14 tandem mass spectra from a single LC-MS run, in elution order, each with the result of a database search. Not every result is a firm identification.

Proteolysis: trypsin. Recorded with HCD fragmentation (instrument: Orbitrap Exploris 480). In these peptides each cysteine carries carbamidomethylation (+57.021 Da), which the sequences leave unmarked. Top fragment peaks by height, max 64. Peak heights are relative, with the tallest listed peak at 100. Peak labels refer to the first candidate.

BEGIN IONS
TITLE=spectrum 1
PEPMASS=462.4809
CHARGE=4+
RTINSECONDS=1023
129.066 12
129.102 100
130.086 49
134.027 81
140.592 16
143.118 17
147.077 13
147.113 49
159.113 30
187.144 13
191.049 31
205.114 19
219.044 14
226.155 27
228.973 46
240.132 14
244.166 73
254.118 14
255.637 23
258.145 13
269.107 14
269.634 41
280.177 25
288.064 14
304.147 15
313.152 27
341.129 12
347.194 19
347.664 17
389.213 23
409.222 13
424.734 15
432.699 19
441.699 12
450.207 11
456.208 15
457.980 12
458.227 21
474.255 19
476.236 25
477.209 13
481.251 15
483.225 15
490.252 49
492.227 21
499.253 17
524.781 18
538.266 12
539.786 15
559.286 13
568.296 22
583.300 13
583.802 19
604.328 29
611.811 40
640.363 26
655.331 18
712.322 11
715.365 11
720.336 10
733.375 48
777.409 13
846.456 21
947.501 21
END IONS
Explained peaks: 147.113 y1, 347.194 y3, 476.236 y4, 604.328 y5, 733.375 y6, 846.456 y7, 947.501 y8, 474.255 y8++, 524.781 y9++, 568.296 y10++, 611.811 y11++, 655.331 y12++, 280.177 b2, 140.592 b2++, 409.222 b3, 205.114 b3++, 538.266 b4, 269.634 b4++, 313.152 b5++, 712.322 b6, 129.102 y1-H2O, 130.086 y1-NH3, 258.145 y2-H2O, 715.365 y6-H2O, 559.286 y10-H2O++, 304.147 b5-H2O++, 347.664 b6-H2O++, 441.699 b8-H2O++, 492.227 b9-H2O++, 457.980 precursor-H2O++++, 458.227 precursor-NH3++++
Leading candidate: K(+14.02)HEESSSTTLEKEAEK
Certainty: 90%

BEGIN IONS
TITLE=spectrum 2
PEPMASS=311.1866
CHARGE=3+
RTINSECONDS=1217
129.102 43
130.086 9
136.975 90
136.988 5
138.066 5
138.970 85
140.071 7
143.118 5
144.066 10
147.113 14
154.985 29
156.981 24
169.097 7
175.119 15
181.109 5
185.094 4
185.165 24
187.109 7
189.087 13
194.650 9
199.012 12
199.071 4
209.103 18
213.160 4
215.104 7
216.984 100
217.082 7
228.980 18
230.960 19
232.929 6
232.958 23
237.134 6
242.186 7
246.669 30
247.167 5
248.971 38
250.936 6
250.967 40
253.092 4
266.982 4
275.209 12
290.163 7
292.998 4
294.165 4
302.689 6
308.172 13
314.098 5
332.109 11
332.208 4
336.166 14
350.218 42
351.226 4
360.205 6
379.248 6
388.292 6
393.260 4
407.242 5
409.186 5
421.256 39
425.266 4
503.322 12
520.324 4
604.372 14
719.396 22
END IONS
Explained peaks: 147.113 y1, 275.209 y2, 388.292 y3, 194.650 y3++, 503.322 y4, 604.372 y5, 302.689 y5++, 719.396 y6, 360.205 y6++, 213.160 b2, 129.102 y1-H2O, 130.086 y1-NH3, 185.165 a2
Leading candidate: LVDTDLKK
Certainty: 90%

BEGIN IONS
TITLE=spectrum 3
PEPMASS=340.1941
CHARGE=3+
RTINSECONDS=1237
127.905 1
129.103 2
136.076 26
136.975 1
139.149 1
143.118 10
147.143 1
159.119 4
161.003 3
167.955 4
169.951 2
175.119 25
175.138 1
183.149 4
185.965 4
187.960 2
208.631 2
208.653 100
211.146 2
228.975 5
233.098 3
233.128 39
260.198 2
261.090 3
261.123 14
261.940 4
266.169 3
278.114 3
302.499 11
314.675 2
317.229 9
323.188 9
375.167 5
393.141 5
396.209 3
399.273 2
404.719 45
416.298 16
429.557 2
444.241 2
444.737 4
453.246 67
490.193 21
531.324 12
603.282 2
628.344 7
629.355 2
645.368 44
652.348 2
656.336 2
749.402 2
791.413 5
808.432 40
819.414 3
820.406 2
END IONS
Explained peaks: 175.119 y1, 317.229 y2, 159.119 y2++, 416.298 y3, 208.653 y3++, 531.324 y4, 266.169 y4++, 645.368 y5, 323.188 y5++, 808.432 y6, 404.719 y6++, 453.246 y7++, 302.499 y7+++, 211.146 b2, 603.282 b5, 399.273 y3-NH3, 628.344 y5-NH3, 314.675 y5-NH3++, 396.209 y6-NH3++, 444.241 y7-H2O++, 444.737 y7-NH3++, 183.149 a2, 233.128 internal PY-CO, 261.123 internal PY, 278.114 internal YN, 375.167 internal PYN, 393.141 internal YND, 490.193 internal PYND, 136.076 immonium Y
Leading candidate: LPYNDVK(+14.02)R
Certainty: 90%

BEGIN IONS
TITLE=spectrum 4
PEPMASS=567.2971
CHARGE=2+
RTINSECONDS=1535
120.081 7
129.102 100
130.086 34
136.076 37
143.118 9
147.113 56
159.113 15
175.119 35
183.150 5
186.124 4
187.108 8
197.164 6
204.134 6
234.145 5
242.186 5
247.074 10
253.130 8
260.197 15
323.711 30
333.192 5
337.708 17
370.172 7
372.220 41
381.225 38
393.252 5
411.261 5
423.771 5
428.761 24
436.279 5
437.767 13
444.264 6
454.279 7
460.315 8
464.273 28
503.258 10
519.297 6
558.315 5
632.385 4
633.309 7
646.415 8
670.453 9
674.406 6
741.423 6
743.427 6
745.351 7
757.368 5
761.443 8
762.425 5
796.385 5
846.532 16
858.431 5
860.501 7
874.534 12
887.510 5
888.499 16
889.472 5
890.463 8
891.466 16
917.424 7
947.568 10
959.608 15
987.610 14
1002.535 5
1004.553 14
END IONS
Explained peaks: 147.113 y1, 887.510 y7, 444.264 y7++, 1002.535 y8, 247.074 b2, 745.351 b6, 858.431 b7, 129.102 y1-H2O, 130.086 y1-NH3, 372.220 y3-NH3
Leading candidate: MDVQK(+14.02)ELEK
Certainty: 65%
Lower-ranked matches: MDVQKE(+14.02)LEK (20%)
Localization is not certain.

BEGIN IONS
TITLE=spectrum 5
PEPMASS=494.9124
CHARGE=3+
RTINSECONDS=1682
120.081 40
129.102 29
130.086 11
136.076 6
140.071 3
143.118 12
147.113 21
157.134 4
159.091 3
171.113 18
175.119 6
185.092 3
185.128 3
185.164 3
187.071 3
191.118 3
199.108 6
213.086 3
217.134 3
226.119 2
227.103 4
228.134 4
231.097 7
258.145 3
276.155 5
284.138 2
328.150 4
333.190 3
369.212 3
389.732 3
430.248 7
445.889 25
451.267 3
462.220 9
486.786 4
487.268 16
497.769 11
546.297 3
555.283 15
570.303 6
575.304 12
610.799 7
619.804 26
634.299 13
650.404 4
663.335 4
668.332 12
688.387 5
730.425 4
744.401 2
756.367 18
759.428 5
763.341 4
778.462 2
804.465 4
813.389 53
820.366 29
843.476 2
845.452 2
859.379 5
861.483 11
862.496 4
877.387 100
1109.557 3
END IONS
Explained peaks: 175.119 y1, 451.267 y3, 650.404 y5, 778.462 y6, 389.732 y6++, 497.769 y8++, 1109.557 y9, 555.283 y9++, 619.804 y10++, 668.332 y11++, 445.889 y11+++, 610.799 y10-H2O++, 217.134 a2, 120.081 immonium F, 136.076 immonium Y
Leading candidate: FPEDSEQGK(+14.02)LYR
Certainty: 85%

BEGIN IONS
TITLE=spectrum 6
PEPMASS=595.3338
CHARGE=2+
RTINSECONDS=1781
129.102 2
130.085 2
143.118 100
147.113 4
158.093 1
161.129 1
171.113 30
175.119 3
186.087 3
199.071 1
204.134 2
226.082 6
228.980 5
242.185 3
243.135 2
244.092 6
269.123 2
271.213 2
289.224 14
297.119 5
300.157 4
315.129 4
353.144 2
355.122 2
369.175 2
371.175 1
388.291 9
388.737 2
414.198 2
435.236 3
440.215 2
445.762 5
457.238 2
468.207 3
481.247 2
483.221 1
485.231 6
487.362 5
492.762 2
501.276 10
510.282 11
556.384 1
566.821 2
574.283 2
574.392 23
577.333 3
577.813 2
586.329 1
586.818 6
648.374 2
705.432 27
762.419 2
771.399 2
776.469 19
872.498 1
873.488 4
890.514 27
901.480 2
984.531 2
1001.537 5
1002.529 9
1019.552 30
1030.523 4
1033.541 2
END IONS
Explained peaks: 147.113 y1, 289.224 y2, 388.291 y3, 487.362 y4, 574.392 y5, 705.432 y6, 776.469 y7, 388.737 y7++, 890.514 y8, 445.762 y8++, 1019.552 y9, 510.282 y9++, 566.821 y10++, 171.113 b2, 300.157 b3, 414.198 b4, 485.231 b5, 129.102 y1-H2O, 130.085 y1-NH3, 271.213 y2-H2O, 556.384 y5-H2O, 872.498 y8-H2O, 873.488 y8-NH3, 1001.537 y9-H2O, 1002.529 y9-NH3, 501.276 y9-H2O++, 468.207 b5-NH3, 143.118 a2, 457.238 a5, 586.329 precursor-H2O++, 586.818 precursor-NH3++, 158.093 internal NA-CO, 186.087 internal NA, 226.082 internal EN-H2O, 242.185 internal VK(+14.02), 243.135 internal IE, 244.092 internal EN, 297.119 internal ENA-H2O, 315.129 internal ENA
Leading candidate: GIENAMSVVK(+14.02)K
Certainty: 80%
Lower-ranked matches: GIENAMSVVKK(+14.02) (5%)
Localization is not certain.

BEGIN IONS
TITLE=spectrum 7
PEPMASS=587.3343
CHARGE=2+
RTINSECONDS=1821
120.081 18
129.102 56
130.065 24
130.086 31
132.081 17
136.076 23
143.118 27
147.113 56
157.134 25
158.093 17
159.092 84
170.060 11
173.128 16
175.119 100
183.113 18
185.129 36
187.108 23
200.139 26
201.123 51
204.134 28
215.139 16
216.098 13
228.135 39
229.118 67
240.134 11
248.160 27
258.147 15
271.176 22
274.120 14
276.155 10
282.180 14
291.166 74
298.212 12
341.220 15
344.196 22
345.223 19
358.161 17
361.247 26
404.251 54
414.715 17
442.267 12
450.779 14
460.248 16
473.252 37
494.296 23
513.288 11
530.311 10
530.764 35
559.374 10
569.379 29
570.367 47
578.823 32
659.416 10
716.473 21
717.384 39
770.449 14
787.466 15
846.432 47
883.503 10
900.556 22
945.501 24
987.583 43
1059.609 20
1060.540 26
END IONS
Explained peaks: 147.113 y1, 276.155 y2, 659.416 y5, 787.466 y6, 900.556 y7, 450.779 y7++, 987.583 y8, 494.296 y8++, 274.120 b2, 770.449 b6, 129.102 y1-H2O, 130.086 y1-NH3, 258.147 y2-H2O, 442.267 y7-NH3++, 578.823 precursor-NH3++, 159.092 immonium W
Leading candidate: WSLQK(+14.02)LQEK
Certainty: 85%

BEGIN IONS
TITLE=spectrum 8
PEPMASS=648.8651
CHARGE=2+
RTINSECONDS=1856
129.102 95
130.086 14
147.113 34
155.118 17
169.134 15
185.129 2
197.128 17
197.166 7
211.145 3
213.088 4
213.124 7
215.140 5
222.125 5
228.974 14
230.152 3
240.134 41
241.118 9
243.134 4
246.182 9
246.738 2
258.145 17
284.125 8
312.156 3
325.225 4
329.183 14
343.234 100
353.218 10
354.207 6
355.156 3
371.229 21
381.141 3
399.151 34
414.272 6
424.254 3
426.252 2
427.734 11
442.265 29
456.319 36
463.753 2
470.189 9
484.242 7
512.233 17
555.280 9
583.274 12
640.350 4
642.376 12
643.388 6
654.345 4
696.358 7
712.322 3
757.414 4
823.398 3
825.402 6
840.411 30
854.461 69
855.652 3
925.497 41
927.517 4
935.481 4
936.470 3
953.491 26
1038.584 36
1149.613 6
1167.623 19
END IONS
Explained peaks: 147.113 y1, 246.182 y2, 343.234 y3, 456.319 y4, 642.376 y6, 757.414 y7, 854.461 y8, 427.734 y8++, 925.497 y9, 1038.584 y10, 1167.623 y11, 258.145 b2, 371.229 b3, 442.265 b4, 654.345 b6, 840.411 b8, 953.491 b9, 1149.613 b11, 129.102 y1-H2O, 130.086 y1-NH3, 325.225 y3-H2O, 240.134 b2-H2O, 241.118 b2-NH3, 353.218 b3-H2O, 424.254 b4-H2O, 935.481 b9-H2O, 936.470 b9-NH3, 230.152 a2, 414.272 a4, 169.134 internal PV-CO, 185.129 internal IA, 197.128 internal PV, 211.145 internal IP, 213.088 internal PD, 215.140 internal EI-CO, 243.134 internal EI, 284.125 internal APD, 399.151 internal PDAD, 512.233 internal PDADI
Leading candidate: KEIAPDADIPVK selected as M+1
Certainty: 99%

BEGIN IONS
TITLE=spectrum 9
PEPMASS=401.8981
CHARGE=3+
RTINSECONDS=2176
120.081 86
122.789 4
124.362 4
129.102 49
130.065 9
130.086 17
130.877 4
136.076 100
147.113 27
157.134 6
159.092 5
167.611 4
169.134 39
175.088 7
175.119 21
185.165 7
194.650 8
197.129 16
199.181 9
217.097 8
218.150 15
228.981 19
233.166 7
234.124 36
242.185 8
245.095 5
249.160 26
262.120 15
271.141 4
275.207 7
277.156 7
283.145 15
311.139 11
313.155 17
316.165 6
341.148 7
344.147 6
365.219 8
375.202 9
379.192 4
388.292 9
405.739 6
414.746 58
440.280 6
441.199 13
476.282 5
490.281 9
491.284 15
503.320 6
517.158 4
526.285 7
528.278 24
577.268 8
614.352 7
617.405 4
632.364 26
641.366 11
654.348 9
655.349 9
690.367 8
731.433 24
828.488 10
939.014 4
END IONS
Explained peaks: 147.113 y1, 275.207 y2, 388.292 y3, 194.650 y3++, 503.320 y4, 632.364 y5, 731.433 y6, 828.488 y7, 414.746 y7++, 262.120 b2, 375.202 b3, 129.102 y1-H2O, 130.086 y1-NH3, 614.352 y5-H2O, 405.739 y7-H2O++, 245.095 b2-NH3, 234.124 a2, 344.147 internal VED, 441.199 internal PVED, 120.081 immonium F
Leading candidate: NFIPVEDLKK selected as M+1
Certainty: 99%

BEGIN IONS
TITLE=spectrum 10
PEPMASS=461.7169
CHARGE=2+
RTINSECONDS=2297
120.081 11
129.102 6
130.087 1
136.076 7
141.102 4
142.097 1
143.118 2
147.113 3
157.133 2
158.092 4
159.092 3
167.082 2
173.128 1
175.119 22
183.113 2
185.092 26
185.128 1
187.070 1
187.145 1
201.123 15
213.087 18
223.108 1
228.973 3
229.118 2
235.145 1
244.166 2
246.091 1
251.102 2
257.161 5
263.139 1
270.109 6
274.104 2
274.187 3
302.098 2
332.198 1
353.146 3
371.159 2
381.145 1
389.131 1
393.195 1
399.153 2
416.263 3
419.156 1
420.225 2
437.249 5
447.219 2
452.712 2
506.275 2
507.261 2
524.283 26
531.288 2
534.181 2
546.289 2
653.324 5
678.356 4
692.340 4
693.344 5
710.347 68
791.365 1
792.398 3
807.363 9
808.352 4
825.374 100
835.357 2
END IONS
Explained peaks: 175.119 y1, 274.187 y2, 437.249 y3, 524.283 y4, 653.324 y5, 710.347 y6, 825.374 y7, 213.087 b2, 270.109 b3, 399.153 b4, 158.092 y1-NH3, 257.161 y2-NH3, 420.225 y3-NH3, 506.275 y4-H2O, 507.261 y4-NH3, 692.340 y6-H2O, 807.363 y7-H2O, 808.352 y7-NH3, 381.145 b4-H2O, 185.092 a2, 371.159 a4, 452.712 precursor-H2O++, 187.070 internal GE, 223.108 internal SY-CO, 235.145 internal YV-CO, 251.102 internal SY, 263.139 internal YV, 274.104 internal GES, 302.098 internal DGE, 389.131 internal DGES, 136.076 immonium Y
Leading candidate: PDGESYVR
Certainty: 99%

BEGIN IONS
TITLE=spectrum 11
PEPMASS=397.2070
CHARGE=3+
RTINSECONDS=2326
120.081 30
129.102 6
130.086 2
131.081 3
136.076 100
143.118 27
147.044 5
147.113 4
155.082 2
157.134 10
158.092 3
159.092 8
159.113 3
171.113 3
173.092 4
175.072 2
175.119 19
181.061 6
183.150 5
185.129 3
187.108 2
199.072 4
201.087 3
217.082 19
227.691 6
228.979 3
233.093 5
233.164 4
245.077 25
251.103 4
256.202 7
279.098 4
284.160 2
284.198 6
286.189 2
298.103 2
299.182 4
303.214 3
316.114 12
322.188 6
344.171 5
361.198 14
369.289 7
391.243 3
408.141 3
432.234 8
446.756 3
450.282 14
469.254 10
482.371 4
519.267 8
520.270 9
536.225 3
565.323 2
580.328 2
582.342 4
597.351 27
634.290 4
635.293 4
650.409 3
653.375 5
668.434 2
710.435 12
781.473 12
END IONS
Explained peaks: 147.113 y1, 303.214 y2, 450.282 y3, 597.351 y4, 299.182 y4++, 710.435 y5, 781.473 y6, 391.243 y6++, 279.098 b2, 408.141 b3, 129.102 y1-H2O, 130.086 y1-NH3, 286.189 y2-NH3, 580.328 y4-NH3, 446.756 y7-H2O++, 251.103 a2, 157.134 internal AL-CO, 173.092 internal EA-CO, 185.129 internal AL, 201.087 internal EA, 217.082 internal DE-CO, 245.077 internal DE, 298.103 internal DEA-H2O, 316.114 internal DEA, 120.081 immonium F, 136.076 immonium Y
Leading candidate: YDEALFFRK selected as M+1
Certainty: 99%

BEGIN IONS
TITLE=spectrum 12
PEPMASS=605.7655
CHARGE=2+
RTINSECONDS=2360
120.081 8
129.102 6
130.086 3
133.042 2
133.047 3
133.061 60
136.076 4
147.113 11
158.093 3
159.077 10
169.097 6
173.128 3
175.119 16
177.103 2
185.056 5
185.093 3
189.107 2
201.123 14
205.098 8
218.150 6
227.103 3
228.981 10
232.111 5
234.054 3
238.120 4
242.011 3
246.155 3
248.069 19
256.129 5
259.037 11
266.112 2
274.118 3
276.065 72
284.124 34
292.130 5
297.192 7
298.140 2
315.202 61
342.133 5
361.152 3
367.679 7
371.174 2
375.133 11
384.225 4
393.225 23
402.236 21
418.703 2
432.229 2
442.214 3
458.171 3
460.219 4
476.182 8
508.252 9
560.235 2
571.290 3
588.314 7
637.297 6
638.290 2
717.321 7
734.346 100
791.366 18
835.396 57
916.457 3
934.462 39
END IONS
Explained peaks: 175.119 y1, 246.155 y2, 393.225 y3, 508.252 y4, 637.297 y5, 734.346 y6, 367.679 y6++, 835.396 y7, 934.462 y8, 276.065 b2, 375.133 b3, 476.182 b4, 158.093 y1-NH3, 717.321 y6-NH3, 916.457 y8-H2O, 458.171 b4-H2O, 248.069 a2, 173.128 internal VT-CO, 201.123 internal VT, 227.103 internal PE, 342.133 internal PED, 361.152 internal CVT, 560.235 internal PEDFA, 120.081 immonium F, 133.042 immonium C(cam)
Leading candidate: DCVTPEDFAR selected as M+1
Certainty: 99%

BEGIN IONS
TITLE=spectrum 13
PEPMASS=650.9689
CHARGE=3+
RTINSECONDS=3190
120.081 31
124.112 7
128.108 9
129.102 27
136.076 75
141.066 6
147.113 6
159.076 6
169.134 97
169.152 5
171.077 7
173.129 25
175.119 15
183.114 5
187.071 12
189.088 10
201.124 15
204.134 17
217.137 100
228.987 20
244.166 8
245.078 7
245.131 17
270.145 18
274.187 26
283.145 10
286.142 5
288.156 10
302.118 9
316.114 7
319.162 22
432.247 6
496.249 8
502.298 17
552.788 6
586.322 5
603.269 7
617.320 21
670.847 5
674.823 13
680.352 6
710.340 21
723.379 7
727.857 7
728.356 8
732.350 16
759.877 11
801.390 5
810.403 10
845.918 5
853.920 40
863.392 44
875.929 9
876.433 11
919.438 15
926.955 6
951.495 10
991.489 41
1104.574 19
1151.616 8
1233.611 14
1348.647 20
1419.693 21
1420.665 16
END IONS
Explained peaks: 147.113 y1, 244.166 y2, 586.322 y5, 723.379 y6, 951.495 y8, 1151.616 y10, 727.857 y13++, 801.390 y14++, 187.071 b2, 129.102 y1-H2O, 159.076 a2, 120.081 immonium F, 136.076 immonium Y, 728.356 y13++ iso1
Leading candidate: ADYFN(+0.98)GMSIEVHVENPK
Certainty: 70%

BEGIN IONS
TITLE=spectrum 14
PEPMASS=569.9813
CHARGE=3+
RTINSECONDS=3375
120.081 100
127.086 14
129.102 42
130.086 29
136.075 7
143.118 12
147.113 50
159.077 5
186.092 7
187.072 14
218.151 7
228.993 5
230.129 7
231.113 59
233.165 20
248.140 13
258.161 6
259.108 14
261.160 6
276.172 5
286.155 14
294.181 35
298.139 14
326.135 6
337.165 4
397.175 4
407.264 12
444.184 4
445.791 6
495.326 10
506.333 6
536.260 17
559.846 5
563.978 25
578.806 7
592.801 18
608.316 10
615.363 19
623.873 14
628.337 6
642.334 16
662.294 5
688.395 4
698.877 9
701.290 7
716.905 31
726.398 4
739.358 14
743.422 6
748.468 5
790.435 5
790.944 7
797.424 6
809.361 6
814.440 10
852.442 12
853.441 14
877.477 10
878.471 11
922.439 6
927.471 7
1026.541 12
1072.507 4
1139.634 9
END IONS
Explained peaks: 147.113 y1, 294.181 y2, 407.264 y3, 506.333 y4, 748.468 y6, 445.791 y7++, 495.326 y8++, 559.846 y9++, 623.873 y10++, 688.395 y11++, 716.905 y12++, 790.435 y13++, 129.102 y1-H2O, 130.086 y1-NH3, 276.172 y2-H2O, 615.363 y10-NH3++, 259.108 b2-NH3, 444.184 b4-H2O, 701.290 b6-H2O, 1072.507 b9-NH3, 536.260 b9-H2O++, 592.801 b10-H2O++, 642.334 b11-H2O++, 698.877 b12-H2O++, 248.140 a2, 563.978 precursor-H2O+++, 159.077 internal GE-CO, 187.072 internal GE, 233.165 internal LF-CO, 261.160 internal LF, 120.081 immonium F, 790.944 y13++ iso1
Leading candidate: QFGEQEVK(+14.02)EIVLFK
Certainty: 85%